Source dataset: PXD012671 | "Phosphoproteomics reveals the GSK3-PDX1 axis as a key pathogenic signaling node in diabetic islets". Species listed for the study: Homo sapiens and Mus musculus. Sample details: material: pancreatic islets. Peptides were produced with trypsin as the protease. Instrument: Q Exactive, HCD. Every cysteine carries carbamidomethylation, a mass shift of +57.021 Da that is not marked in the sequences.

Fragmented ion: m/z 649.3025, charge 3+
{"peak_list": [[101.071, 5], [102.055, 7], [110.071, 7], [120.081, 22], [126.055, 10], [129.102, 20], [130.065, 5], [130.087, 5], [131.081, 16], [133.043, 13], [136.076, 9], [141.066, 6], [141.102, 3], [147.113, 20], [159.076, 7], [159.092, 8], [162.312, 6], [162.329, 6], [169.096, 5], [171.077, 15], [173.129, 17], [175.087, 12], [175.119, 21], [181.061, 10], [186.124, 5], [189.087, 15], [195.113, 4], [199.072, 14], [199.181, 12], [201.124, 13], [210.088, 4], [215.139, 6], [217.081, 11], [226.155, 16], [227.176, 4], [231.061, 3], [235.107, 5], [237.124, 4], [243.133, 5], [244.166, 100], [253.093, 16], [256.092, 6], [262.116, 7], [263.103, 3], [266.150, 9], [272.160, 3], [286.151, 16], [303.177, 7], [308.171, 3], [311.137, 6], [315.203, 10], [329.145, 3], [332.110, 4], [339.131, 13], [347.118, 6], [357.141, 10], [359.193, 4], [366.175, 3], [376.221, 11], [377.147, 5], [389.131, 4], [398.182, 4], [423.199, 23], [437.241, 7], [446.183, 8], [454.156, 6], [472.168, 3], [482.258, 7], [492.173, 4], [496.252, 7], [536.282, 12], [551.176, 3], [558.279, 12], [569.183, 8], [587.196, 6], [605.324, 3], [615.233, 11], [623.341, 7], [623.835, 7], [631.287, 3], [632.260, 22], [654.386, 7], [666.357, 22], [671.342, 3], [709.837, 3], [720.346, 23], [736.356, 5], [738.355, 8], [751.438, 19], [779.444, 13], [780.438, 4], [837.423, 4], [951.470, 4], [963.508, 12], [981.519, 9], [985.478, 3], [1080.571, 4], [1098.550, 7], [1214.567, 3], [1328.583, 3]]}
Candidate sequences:
1) ESGTDDFNVW[+15.9949]IGLHDPK | strong
Modifications: oxidation on W10
Monoisotopic mass: 1944.8854 Da
Source protein: Lithostathine-1-alpha (REG1A, P05451)
Species: Homo sapiens
Peak annotations: a1+ 102.055, immonium H 110.071, immonium F 120.081, y1-H2O+ 129.102, y1-NH3+ 130.087, y1+ 147.113, immonium W 159.092, a2+ 189.087, b2-H2O+ 199.072, b2+ 217.081, y2-H2O+ 226.155, y2+ 244.166, b3-H2O+ 256.092, internal GLH 308.171, internal TDD 332.110, b4-H2O+ 357.141, y3+ 359.193, internal LHD 366.175, internal DFN 377.147, internal GTDD 389.131, internal GLHD 423.199, b5-H2O+ 472.168, y8-H2O++ 482.258, internal DDFN 492.173, y4+ 496.252, b6-H2O+ 587.196, y6+ 666.357, y11++ 671.342, y12-NH3++ 720.346, y7+ 779.444, y8-H2O+ 963.508, y8+ 981.519, y9+ 1080.571